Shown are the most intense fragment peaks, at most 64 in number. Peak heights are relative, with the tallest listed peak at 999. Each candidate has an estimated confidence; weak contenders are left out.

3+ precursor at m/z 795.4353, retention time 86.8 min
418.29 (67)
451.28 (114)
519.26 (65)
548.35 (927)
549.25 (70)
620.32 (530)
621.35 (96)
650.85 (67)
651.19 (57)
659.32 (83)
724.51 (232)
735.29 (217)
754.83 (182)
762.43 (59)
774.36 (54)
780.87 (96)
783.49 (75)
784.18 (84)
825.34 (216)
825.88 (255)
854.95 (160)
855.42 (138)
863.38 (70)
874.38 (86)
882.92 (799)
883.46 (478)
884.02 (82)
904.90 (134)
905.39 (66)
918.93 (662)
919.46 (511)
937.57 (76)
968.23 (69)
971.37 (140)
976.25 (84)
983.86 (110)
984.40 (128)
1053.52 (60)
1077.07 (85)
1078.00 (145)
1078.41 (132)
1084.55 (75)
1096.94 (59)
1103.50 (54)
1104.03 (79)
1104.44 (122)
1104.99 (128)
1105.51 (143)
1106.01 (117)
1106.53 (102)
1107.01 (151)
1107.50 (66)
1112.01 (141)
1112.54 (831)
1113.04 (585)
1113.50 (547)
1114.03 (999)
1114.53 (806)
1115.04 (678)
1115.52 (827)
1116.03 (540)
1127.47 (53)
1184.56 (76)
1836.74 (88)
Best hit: (tmtpro)-LSDDRYFVFFNQPK(tmtpro)
Confidence in the match: 99%
Other candidates: none found
Elemental formula: C100[13C]14H168N22[15N]4O29 | Bonds covered: 8 of 13 | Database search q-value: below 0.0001 | From protein: DUF124 domain-containing protein (KY5_5316, A0A291QFS8) | Neutral mass: 2383.284 Da
Fragment ions: [(418.29, "b1"), (451.28, "y1"), (548.35, "y2"), (549.25, "y2 isotope"), (620.32, "b3"), (621.35, "b3 isotope"), (650.85, "b8^2"), (659.32, "y3-NH3"), (724.51, "b9^2"), (735.29, "b4"), (825.88, "y10^2"), (854.95, "b11^2"), (863.38, "a5"), (882.92, "y11^2"), (918.93, "b12^2"), (937.57, "y5"), (984.40, "y13^2"), (1084.55, "y6"), (1184.56, "b7-NH3"), (1836.74, "b12")]

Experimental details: In terms of species, the sample is from Streptomyces formicae. Peptides were generated by digestion with trypsin. The peptide ions were fragmented by CID; the mass spectrometer was Orbitrap Eclipse. Low-resolution MS/MS; allow 0.5 m/z on fragment masses.